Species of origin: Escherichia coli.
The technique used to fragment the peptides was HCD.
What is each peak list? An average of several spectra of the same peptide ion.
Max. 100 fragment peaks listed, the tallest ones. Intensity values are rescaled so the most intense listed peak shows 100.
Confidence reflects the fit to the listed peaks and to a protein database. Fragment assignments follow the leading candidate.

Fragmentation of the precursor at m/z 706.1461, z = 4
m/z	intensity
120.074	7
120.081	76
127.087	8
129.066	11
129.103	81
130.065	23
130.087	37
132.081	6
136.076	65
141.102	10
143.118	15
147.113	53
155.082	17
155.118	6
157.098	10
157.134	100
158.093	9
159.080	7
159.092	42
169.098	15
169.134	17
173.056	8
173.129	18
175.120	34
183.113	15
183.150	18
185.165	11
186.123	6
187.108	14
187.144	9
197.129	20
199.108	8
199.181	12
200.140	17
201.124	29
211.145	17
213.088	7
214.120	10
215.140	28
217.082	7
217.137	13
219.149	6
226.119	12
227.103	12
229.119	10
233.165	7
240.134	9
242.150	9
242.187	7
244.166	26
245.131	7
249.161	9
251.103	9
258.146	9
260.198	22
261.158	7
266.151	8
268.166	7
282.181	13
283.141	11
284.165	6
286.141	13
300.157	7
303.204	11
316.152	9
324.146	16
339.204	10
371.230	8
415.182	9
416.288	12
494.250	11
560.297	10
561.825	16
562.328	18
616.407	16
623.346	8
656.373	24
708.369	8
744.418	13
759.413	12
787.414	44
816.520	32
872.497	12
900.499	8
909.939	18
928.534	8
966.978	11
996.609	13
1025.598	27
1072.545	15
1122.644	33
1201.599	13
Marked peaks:
158.09,y1-NH3+
159.09,imm W
175.12,y1+
245.13,y3++
324.15,b2+
494.25,b4+
560.30,y4+
561.83,y10++
562.33,y10++ iso1
623.35,b11++
744.42,y6+
928.53,y8+
1025.60,y9+
1122.64,y10+
Best hit: HWGIKPGQVEIVNLQPPAIIAAWQR
Conf.: probable
Close rivals: none in contention
Modified residues: none | Elemental formula: C132H205N37O32 | Calculated monoisotopic mass: 2820.5551 Da | Share of listed intensity explained: 16% | Bonds covered: 10 of 24 | Taxon: Escherichia coli